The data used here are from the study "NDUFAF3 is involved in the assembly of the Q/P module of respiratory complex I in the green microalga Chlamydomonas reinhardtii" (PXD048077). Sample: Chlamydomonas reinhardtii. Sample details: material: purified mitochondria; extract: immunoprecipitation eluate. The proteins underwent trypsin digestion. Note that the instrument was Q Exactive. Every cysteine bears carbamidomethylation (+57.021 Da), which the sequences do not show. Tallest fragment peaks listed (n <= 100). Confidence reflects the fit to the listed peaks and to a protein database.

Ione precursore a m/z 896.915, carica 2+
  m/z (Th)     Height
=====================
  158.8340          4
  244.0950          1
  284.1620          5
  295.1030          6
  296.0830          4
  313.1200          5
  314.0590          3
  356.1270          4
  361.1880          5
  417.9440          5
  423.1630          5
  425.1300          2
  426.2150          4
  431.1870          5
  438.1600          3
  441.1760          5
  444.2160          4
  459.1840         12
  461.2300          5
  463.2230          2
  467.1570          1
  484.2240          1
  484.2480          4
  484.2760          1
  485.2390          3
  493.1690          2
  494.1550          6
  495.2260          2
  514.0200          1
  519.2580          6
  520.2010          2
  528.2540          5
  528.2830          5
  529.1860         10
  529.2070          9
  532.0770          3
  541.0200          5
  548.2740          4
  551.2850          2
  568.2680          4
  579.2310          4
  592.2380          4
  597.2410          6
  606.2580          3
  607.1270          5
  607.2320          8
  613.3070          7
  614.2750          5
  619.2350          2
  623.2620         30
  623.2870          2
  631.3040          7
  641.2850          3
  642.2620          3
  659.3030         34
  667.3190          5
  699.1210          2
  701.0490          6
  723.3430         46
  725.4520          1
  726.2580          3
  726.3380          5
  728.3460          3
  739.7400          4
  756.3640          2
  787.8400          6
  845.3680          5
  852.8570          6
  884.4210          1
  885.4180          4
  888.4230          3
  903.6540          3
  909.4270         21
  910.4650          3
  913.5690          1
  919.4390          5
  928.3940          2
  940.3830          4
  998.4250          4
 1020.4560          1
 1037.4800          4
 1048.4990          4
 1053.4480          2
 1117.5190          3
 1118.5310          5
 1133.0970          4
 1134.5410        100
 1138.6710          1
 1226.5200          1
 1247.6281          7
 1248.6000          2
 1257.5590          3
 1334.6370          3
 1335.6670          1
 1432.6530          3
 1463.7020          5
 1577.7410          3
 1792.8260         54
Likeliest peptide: SQNESLPQWGFGTEGR
Probability: 0.99
Other candidates: nothing close
Formula: C77H113N23O27; Calculated mass: 1791.8176 Da; Backbone bonds with an ion: 10 of 15; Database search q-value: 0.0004; Species: Chlamydomonas reinhardtii; Order taken from the database: S1-Q2, G10-F11, G12-T13, E14-R16
Labelled peaks: 244.0950 internal-NE | 313.1200 b3-NH3 | 361.1880 y3 | 441.1760 b4-H2O | 444.2160 y4-H2O | 459.1840 b4 | 519.2580 y5 | 529.1860 b5-NH3 | 631.3040 a6 | 641.2850 b6-H2O | 642.2620 b6-NH3 | 659.3030 b6 | 723.3430 y7 | 756.3640 b7 | 884.4210 b8 | 888.4230 precursor-NH3^2 | 909.4270 y8 | 1020.4560 y9-NH3 | 1037.4800 y9 | 1053.4480 b9-NH3 | 1117.5190 y10-NH3 | 1134.5410 y10 | 1247.6281 y11 | 1257.5590 b11-NH3 | 1334.6370 y12 | 1432.6530 b13 | 1463.7020 y13 | 1577.7410 y14 | 1792.8260 precursor